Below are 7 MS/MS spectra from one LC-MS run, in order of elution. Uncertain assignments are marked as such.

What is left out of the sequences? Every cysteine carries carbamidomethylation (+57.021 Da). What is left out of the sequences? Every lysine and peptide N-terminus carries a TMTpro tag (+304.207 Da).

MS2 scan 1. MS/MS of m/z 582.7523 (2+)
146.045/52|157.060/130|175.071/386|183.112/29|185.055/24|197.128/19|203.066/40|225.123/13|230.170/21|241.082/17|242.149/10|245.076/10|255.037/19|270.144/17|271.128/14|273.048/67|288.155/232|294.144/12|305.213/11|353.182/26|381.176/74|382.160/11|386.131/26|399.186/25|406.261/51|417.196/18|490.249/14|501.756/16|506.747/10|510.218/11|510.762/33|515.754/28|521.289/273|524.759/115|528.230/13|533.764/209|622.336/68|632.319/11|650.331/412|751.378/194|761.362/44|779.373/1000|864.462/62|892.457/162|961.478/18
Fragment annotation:
- 273.05: y2
- 386.13: y3
- 406.26: b1
- 521.29: b2
- 650.33: b3
- 779.37: b4
- 892.46: b5
- 175.07: y2-H3PO4
- 255.04: y2-H2O
- 288.16: y3-H3PO4
- 417.20: y4-H3PO4
- 632.32: b3-H2O
- 761.36: b4-H2O
- 961.48: b6-H2O
- 622.34: a3
- 751.38: a4
- 864.46: a5
- 533.76: precursor-H3PO4 2+
- 245.08: int. DE
- 305.21: tag ion
Possible sequences:
* TDEEISS(ph): fair, 70%
* TDEEIS(ph)S: speculative, 25%
The doubt is over which residue is modified.
Measured neutral mass: 1163.490 Da

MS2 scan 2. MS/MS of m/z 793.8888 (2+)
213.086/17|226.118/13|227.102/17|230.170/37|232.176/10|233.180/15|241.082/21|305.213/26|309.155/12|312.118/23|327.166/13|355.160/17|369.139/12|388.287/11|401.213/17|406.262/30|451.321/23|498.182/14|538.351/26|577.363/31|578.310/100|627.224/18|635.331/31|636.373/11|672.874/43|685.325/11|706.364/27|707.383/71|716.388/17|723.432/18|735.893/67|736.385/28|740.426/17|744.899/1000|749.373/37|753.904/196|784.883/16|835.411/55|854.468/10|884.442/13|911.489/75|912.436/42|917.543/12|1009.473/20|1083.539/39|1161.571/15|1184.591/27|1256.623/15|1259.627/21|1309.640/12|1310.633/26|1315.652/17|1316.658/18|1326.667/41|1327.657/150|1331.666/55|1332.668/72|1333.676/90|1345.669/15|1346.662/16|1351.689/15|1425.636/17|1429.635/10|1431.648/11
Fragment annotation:
- 1009.47: y6
- 406.26: b1
- 578.31: b3
- 635.33: b4
- 749.37: b5
- 912.44: b6
- 672.87: b7 2+
- 577.36: y3-H3PO4
- 740.43: y4-H3PO4
- 854.47: y5-H3PO4
- 911.49: y6-H3PO4
- 1083.54: y8-H3PO4
- 707.38: b8-H3PO4 2+
- 884.44: a6
- 744.90: precursor-H3PO4 2+
- 784.88: precursor-H2O 2+
- 305.21: tag ion
Possible sequences:
* TGDGNYKS(ph)G: firm, 99%
Molecular formula: C52[13C]14H106N13[15N]4O25P; Measured neutral mass: 1585.763 Da

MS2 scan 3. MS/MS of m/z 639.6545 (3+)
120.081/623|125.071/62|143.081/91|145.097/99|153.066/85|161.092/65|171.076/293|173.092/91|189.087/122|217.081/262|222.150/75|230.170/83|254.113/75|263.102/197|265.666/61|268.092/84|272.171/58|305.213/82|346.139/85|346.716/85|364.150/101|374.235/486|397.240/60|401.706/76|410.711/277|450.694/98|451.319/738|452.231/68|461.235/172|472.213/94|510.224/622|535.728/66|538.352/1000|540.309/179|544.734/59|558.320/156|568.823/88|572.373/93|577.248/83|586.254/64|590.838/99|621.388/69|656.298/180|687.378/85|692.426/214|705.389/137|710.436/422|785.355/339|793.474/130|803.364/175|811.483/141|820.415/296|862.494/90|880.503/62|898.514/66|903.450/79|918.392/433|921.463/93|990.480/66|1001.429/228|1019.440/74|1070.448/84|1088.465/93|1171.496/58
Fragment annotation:
- 451.32: y1
- 538.35: y2
- 710.44: y4
- 811.48: y5
- 898.51: y6
- 472.21: b1
- 656.30: b3
- 803.36: b4
- 918.39: b5
- 1019.44: b6
- 621.39: y3-H2O
- 692.43: y4-H2O
- 346.72: y4-H2O 2+
- 793.47: y5-H2O
- 397.24: y5-H2O 2+
- 880.50: y6-H2O
- 558.32: b3-H3PO4
- 705.39: b4-H3PO4
- 785.36: b4-H2O
- 820.42: b5-H3PO4
- 921.46: b6-H3PO4
- 1001.43: b6-H2O
- 1088.47: b7-H2O
- 145.10: int. TA-CO
- 161.09: int. TS-CO
- 171.08: int. TS-H2O
- 173.09: int. TA
- 189.09: int. TS
- 217.08: int. DT
- 263.10: int. FD
- 346.14: int. FDT-H2O
- 364.15: int. FDT
- 120.08: immonium F
- 305.21: tag ion
Possible sequences:
* S(ph)PSFDTSTATSK: firm, 99%
Molecular formula: C67[13C]14H132N15[15N]4O31P; Measured neutral mass: 1915.942 Da

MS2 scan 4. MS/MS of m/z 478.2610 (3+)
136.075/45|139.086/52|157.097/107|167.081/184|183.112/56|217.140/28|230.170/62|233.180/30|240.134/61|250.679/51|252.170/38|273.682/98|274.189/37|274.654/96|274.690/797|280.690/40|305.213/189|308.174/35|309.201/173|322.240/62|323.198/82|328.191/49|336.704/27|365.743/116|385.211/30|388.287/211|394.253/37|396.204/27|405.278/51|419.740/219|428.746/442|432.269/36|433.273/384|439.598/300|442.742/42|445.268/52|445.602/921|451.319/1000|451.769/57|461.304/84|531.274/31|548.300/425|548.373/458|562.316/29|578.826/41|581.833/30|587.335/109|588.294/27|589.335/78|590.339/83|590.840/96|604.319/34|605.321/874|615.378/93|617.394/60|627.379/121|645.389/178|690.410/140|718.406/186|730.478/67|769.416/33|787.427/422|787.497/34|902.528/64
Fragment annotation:
- 451.32: y1
- 548.37: y2
- 274.69: y2 2+
- 433.27: b1
- 548.30: b2
- 605.32: b3
- 718.41: b4
- 617.39: y3-H3PO4
- 309.20: y3-H3PO4 2+
- 730.48: y4-H3PO4
- 365.74: y4-H3PO4 2+
- 787.50: y5-H3PO4
- 394.25: y5-H3PO4 2+
- 902.53: y6-H3PO4
- 451.77: y6-H3PO4 2+
- 531.27: b2-NH3
- 588.29: b3-NH3
- 787.43: b5-H3PO4
- 405.28: a1
- 690.41: a4
- 445.60: precursor-H3PO4 3+
- 305.21: tag ion
Possible sequences:
* QDGLS(ph)PK: firm, 99%
Molecular formula: C47[13C]14H104N11[15N]4O21P; Measured neutral mass: 1431.761 Da

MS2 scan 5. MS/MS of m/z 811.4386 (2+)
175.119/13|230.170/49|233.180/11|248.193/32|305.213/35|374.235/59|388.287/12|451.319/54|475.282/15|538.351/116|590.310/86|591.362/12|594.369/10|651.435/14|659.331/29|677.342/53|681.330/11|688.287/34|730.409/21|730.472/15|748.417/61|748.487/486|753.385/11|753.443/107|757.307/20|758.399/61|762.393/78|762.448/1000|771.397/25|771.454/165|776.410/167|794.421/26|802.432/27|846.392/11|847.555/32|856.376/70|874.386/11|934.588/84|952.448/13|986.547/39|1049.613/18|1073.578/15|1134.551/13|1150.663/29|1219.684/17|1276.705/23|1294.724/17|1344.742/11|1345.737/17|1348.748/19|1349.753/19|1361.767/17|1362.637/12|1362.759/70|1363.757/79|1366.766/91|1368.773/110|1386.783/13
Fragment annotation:
- 451.32: y1
- 538.35: y2
- 651.44: y3
- 748.49: y4
- 847.56: y5
- 934.59: y6
- 1049.61: y7
- 1150.66: y8
- 688.29: b3
- 874.39: b5
- 730.47: y4-H2O
- 475.28: b2-H3PO4
- 590.31: b3-H3PO4
- 677.34: b4-H3PO4
- 757.31: b4-H2O
- 776.41: b5-H3PO4
- 856.38: b5-H2O
- 986.55: b7-H3PO4
- 1073.58: b8-H3PO4
- 846.39: a5
- 762.45: precursor-H3PO4 2+
- 802.43: precursor-H2O 2+
- 305.21: tag ion
Possible sequences:
* S(ph)TDSVPISK: firm, 99%
Molecular formula: C55[13C]14H119N12[15N]4O25P; Measured neutral mass: 1620.863 Da

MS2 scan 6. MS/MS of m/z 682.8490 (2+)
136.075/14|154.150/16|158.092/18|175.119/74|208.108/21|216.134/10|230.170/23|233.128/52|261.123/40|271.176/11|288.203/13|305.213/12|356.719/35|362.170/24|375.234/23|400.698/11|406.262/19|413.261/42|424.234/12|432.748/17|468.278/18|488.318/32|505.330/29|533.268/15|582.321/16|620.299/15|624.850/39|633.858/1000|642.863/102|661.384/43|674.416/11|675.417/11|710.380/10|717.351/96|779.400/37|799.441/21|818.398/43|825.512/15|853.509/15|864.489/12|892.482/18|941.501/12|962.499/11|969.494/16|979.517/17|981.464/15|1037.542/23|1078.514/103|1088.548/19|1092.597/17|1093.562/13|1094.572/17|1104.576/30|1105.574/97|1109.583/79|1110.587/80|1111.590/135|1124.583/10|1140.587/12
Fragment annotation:
- 175.12: y1
- 288.20: y2
- 375.23: y3
- 488.32: y4
- 468.28: b1
- 582.32: b2
- 710.38: b3
- 158.09: y1-NH3
- 271.18: y2-NH3
- 799.44: y7-H3PO4
- 779.40: b4-H3PO4
- 892.48: b5-H3PO4
- 979.52: b6-H3PO4
- 1092.60: b7-H3PO4
- 633.86: precursor-H3PO4 2+
- 136.08: immonium Y
- 305.21: tag ion
Possible sequences:
* YNQS(ph)ISLR: firm, 99%
Molecular formula: C50[13C]7H95N14[15N]2O20P; Measured neutral mass: 1363.683 Da

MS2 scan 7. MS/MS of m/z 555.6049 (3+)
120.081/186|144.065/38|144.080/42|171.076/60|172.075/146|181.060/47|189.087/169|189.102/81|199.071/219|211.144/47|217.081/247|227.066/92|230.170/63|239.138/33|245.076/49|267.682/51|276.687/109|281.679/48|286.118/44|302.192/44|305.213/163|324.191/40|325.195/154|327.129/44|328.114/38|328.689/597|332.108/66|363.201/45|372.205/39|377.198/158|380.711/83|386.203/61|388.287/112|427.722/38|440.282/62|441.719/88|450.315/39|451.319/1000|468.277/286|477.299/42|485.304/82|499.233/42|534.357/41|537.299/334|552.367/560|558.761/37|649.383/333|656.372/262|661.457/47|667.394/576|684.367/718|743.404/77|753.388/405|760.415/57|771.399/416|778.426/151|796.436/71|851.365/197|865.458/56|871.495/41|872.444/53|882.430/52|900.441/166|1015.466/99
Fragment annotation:
- 451.32: y1
- 552.37: y2
- 276.69: y2 2+
- 667.39: y3
- 796.44: y4
- 468.28: b1
- 534.36: y2-H2O
- 267.68: y2-H2O 2+
- 649.38: y3-H2O
- 325.20: y3-H2O 2+
- 778.43: y4-H2O
- 865.46: y5-H2O
- 537.30: b2-H3PO4
- 684.37: b3-H3PO4
- 771.40: b4-H3PO4
- 851.37: b4-H2O
- 900.44: b5-H3PO4
- 1015.47: b6-H3PO4
- 440.28: a1
- 189.09: int. SE-CO
- 199.07: int. SE-H2O
- 217.08: int. SE
- 227.07: int. ED-H2O
- 245.08: int. ED
- 332.11: int. SED
- 120.08: immonium F
- 305.21: tag ion
Possible sequences:
* YS(ph)FSEDTK: firm, 99%
Molecular formula: C59[13C]14H112N11[15N]4O26P; Measured neutral mass: 1663.793 Da

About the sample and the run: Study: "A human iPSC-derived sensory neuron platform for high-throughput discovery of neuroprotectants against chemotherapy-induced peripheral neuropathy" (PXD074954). The analysed material came from Homo sapiens. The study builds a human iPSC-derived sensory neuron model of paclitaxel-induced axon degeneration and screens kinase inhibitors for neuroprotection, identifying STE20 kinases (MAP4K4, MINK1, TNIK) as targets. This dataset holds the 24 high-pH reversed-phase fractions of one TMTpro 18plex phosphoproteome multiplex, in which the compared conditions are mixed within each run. Protease used: trypsin. Peptides were fragmented with HCD and the spectra were recorded on Orbitrap Ascend.